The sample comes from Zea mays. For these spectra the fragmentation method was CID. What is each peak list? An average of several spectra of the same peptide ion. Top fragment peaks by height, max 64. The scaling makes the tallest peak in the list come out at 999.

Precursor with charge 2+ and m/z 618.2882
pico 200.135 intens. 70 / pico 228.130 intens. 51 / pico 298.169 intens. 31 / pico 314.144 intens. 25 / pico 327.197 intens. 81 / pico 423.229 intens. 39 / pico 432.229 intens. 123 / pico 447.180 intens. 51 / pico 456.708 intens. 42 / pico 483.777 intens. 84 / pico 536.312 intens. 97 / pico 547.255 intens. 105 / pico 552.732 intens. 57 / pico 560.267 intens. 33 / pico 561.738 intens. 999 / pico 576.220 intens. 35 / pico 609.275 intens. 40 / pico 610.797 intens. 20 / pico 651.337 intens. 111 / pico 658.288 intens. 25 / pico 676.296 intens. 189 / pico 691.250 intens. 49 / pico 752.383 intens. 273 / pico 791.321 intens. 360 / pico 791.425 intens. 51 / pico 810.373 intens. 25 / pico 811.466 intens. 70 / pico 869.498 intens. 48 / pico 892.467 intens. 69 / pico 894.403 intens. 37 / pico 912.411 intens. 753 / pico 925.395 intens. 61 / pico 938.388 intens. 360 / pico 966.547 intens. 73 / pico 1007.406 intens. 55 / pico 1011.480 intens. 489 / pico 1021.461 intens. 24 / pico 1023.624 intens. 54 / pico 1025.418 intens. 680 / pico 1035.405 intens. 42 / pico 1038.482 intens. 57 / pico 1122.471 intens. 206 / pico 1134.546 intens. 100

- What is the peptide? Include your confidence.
  LPSFDEDWAR (0.99)

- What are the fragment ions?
  561.74: y9^2; 1025.42: y8; 791.32: y6; 938.39: y7; 1122.47: y9; 676.30: y5; 432.23: y3; 547.26: y4; 552.73: y9-18^2; 1007.41: y8-18; 447.18: PSFD internal; 691.25: PSFDED internal; 609.28: parent-18^2; 576.22: PSFDE internal; 560.27: b5; 298.17: b3; 658.29: y5-18

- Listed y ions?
  y3, y4, y5, y6, y7, y8 and y9.

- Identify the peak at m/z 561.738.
  m/z 561.738 is assigned as y9^2, that is, the last 9 residues (PSFDEDWAR), charge 2+.

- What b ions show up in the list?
  b3 and b5.

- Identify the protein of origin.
  Bifunctional aspartokinase/homoserine dehydrogenase 1, chloroplastic (AKHSDH1, P49079), residues 820 to 829 (other genes whose proteins hold it: 1).